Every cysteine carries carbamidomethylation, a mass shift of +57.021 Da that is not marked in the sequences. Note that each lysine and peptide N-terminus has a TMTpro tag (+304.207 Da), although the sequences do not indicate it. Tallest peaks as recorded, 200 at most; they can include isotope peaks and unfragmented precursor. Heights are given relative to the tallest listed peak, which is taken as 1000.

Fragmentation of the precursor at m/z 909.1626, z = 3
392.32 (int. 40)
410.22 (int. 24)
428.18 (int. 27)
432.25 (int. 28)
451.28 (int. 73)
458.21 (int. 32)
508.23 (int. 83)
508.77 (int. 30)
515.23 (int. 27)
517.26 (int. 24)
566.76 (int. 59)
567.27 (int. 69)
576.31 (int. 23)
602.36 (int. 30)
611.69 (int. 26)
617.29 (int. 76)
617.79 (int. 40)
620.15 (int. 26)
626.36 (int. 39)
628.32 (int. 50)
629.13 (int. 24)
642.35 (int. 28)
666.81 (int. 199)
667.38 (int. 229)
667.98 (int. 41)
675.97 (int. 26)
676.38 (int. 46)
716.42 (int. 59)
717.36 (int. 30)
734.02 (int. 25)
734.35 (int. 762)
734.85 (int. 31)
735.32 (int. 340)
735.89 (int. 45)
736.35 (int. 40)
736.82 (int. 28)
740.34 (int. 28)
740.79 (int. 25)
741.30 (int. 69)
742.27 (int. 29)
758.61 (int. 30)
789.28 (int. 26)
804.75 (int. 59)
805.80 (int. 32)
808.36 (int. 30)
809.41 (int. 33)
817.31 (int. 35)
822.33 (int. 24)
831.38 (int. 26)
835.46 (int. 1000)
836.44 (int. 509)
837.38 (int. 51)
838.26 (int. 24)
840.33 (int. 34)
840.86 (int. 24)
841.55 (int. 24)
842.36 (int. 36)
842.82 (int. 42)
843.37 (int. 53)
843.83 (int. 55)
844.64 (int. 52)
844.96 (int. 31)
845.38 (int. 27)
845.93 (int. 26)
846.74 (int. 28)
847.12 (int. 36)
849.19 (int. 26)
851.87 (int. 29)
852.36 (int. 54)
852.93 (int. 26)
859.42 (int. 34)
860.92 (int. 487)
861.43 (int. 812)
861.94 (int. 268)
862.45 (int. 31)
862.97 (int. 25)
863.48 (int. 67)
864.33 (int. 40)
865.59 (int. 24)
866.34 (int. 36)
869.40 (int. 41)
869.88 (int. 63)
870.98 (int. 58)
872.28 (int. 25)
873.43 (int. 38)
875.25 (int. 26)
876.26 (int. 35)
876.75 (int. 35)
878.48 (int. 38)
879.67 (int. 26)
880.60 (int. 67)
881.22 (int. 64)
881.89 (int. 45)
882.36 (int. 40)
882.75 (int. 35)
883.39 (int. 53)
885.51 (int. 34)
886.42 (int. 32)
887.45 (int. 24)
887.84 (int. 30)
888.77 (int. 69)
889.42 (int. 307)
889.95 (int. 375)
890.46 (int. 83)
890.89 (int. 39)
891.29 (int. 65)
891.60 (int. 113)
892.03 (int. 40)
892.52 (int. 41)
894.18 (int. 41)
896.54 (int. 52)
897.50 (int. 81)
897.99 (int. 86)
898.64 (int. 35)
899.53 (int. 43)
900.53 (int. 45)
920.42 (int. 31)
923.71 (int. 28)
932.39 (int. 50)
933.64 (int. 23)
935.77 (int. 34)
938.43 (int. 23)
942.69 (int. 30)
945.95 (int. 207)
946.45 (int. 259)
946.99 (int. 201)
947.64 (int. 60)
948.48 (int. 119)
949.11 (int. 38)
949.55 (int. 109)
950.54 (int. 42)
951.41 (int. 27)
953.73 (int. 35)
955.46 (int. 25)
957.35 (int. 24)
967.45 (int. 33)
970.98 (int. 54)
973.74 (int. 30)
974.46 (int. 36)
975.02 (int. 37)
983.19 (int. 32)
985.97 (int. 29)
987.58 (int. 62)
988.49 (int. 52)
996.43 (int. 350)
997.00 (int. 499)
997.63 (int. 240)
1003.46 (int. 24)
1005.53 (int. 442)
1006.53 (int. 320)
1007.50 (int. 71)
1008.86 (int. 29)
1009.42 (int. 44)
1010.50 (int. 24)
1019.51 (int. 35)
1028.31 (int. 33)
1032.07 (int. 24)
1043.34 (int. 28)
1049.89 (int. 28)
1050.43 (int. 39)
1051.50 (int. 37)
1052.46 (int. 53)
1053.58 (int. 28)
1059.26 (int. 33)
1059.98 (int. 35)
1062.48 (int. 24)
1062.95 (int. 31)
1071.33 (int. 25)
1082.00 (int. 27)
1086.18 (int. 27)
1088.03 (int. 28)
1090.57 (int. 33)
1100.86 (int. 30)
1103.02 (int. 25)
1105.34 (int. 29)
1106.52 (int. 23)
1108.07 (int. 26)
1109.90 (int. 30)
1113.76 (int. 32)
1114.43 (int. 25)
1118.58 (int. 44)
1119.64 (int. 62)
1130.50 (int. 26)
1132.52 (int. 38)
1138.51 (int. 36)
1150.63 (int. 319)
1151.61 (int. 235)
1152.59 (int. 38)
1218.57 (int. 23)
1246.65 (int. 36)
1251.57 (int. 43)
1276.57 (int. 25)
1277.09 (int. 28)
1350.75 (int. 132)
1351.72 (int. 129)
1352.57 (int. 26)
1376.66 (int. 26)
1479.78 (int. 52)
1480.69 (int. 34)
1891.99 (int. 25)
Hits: {"SPLNFSTVTVEQLGITPESFVR": 0.99}
Elemental formula: C117[13C]7H198N28[15N]2O38
Theoretical neutral mass: 2724.4659 Da
Mass error: +0.0 ppm
Share of listed intensity explained: 41%
Backbone bonds with an ion: 13 of 21
Protein: Cell division cycle-associated protein 2 (CDCA2, Q69YH5)
Protein positions: 53-74
Protein's organism: Homo sapiens
Observed mass: 2724.466 Da
Order not fixed by the main ion series: P2-L3, S6-V8, T9-V10, P17-E18, S19-R22
Explained peaks: 508.23 is y4, 734.35 is y6, 835.46 is y7, 948.48 is y8, 1005.53 is y9, 1118.58 is y10, 1246.65 is y11, 392.32 is b1, 602.36 is b3, 716.42 is b4, 863.48 is b5, 1150.63 is b8, 1350.75 is b10, 1479.78 is b11, 861.43 is b13²⁺, 889.95 is b14²⁺, 946.45 is b15²⁺, 997.00 is b16²⁺, 836.44 is y7+i, 864.33 is b5+i, 1006.53 is y9+i, 1151.61 is b8+i, 1351.72 is b10+i, 1480.69 is b11+i

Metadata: Organism: Homo sapiens. Sample conditions: strain: Ramos; material: cells; extract: streptavidin enrichment of probe-labelled proteins (protein-directed ABPP); method: TMT multiplex, MS3, Orbitrap; multiplexed conditions: DMSO or competitors FWG-1A, FWG-1B, FWG-2A, FWG-2B (50 µM, 3 h) followed by alkyne probes FWG-3A, FWG-3B, FWG-4A, FWG-4B (10 µM, 1 h); fraction: 10. Protein digestion was performed with trypsin. Which fragmentation method? CID. Fragment m/z values are accurate only to about 0.5.